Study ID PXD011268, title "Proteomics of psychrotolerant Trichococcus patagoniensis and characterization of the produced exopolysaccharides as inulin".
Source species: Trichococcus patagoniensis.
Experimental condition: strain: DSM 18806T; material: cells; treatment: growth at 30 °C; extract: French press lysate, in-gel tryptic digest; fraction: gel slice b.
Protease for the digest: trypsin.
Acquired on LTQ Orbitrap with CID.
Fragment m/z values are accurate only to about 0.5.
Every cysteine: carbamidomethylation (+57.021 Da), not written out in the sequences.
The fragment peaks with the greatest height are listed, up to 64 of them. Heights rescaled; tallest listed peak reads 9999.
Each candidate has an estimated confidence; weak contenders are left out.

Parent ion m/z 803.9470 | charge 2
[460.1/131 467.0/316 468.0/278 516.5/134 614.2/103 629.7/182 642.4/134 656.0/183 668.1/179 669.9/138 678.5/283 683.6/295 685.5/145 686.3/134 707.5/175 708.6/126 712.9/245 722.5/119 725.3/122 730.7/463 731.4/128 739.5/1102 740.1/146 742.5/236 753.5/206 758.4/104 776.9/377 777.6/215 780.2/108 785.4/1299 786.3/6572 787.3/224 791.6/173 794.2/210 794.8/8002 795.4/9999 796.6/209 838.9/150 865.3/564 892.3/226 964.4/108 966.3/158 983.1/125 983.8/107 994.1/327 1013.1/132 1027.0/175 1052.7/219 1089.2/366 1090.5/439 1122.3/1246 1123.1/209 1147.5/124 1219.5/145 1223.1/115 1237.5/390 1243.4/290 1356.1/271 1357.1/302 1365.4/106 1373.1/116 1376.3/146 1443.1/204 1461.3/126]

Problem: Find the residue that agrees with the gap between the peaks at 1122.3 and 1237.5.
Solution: Observed difference: 115.2. Matching residue: aspartate (D). Residue mass: 115.0.

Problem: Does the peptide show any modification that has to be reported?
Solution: No, none to report.

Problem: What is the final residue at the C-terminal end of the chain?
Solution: K = lysine.

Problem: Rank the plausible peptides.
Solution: QIKDKENGSFLLSK
Assignment confidence: almost certain, 99%

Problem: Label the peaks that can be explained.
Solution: 865.3 -> y8, 1122.3 -> y10, 1237.5 -> y11, 739.5 -> y13(2+), 742.5 -> b6, 467.0 -> b4-H2O, 1243.4 -> b11-NH3, 794.8 -> precursor-H2O(2+)

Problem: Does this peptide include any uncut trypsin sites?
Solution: Cleavage was missed after K3 and K5, for a total of 2.